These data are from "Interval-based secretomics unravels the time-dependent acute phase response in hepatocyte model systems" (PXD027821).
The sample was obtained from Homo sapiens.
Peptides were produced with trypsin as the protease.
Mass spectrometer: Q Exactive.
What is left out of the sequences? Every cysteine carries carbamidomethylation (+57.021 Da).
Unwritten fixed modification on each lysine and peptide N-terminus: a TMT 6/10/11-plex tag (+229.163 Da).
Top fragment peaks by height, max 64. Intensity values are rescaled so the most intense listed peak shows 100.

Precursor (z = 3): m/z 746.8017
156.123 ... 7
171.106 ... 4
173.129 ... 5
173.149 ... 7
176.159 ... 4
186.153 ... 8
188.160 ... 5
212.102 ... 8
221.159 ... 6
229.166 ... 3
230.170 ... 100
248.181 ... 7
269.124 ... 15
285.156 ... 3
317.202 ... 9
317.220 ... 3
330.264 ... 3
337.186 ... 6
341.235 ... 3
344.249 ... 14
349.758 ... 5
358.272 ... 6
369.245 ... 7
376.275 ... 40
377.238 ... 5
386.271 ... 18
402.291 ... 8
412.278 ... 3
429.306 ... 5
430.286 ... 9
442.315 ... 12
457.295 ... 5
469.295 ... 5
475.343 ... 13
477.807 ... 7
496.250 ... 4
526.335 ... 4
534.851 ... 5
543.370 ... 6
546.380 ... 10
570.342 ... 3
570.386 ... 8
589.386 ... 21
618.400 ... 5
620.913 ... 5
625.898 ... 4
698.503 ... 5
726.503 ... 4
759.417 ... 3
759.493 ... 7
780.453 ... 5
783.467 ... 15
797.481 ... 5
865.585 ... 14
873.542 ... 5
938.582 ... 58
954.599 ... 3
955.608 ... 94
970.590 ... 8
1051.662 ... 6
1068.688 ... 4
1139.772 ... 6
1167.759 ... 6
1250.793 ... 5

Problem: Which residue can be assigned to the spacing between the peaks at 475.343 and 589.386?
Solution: The peaks are 114.043 apart, matching asparagine (N) with residue mass 114.043.

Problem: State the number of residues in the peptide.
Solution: It contains 14 residues.

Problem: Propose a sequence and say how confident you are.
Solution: RKPDIVTPNGLNVK
Posterior probability: 0.99

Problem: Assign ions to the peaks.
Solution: y1 (376.275), y2 (475.343), y3 (589.386), y5 (759.493), y6 (873.542), y7 (970.590), b1 (386.271), b4 (955.608), b5 (1068.688), b5++ (534.851), b6 (1167.759), b2-NH3 (726.503), b3-NH3++ (412.278), b4-NH3 (938.582), b5-NH3 (1051.662), b5-NH3++ (526.335), b7-H2O (1250.793), b7-H2O++ (625.898), a6 (1139.772), int. PN (212.102), int. PNG (269.124), int. NGL (285.156), int. PNGLN (496.250), int. KPD (570.342), intact tag (230.170)

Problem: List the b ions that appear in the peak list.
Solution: b1, b4, b5 and b6.

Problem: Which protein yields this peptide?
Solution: Glycogen [starch] synthase, muscle (GYS1, P13807), residues 272 to 285.

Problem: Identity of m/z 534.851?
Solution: Ion: b5++. m/z: 534.851. Corresponds to the first 5 residues (RKPDI), charge 2+.

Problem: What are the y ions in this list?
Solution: y1, y2, y3, y5, y6 and y7.